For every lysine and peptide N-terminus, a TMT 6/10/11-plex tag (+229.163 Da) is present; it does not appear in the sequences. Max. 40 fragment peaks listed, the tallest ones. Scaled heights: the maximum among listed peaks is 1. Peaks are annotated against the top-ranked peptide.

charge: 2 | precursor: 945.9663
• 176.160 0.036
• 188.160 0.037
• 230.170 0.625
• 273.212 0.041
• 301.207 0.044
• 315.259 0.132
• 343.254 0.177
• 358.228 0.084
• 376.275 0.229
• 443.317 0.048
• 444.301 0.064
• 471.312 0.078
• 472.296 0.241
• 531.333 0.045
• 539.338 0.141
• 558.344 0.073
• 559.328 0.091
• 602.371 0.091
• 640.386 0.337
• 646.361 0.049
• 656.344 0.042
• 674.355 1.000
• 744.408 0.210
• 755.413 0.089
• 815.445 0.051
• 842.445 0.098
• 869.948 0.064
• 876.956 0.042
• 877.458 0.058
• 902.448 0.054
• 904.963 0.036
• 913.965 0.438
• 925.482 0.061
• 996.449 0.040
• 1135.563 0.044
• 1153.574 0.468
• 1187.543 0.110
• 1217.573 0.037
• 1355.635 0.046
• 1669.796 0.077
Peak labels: 230.170 [intact tag], 315.259 [a1], 343.254 [b1], 376.275 [y1], 444.301 [a2], 472.296 [b2], 531.333 [a3], 539.338 [y2], 559.328 [b3], 640.386 [y3], 646.361 [a4], 656.344 [b4-H2O], 674.355 [b4], 755.413 [y4], 842.445 [y5], 902.448 [b6], 913.965 [parent-CH4SO^2], 925.482 [y6-CH4SO], 1153.574 [y8-CH4SO], 1187.543 [b9-CH4SO], 1217.573 [y8], 1355.635 [y10-CH4SO]
Match: LESDPMM[+15.9949]SDTYK
Confidence: fairly confident, 95%
Modifications: oxidation on M7
Formula: C75[13C]8H133N15[15N]2O28S2
Monoisotopic mass: 1889.9156 Da
Precursor error: +1.3 ppm
Share of listed intensity explained: 80%
Bond coverage: 10 of 11
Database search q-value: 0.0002
Protein's organism: Drosophila melanogaster

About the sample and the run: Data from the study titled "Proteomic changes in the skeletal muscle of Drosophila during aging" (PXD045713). The biological source of the sample is Drosophila melanogaster. Sample details: run type: fraction series; strain: w1118; material: thorax (skeletal muscle), male; mixed conditions: age 1 week and 8 weeks; fraction: 9. Protein cleavage by trypsin. Acquisition details: instrument Orbitrap Fusion, fragmentation HCD.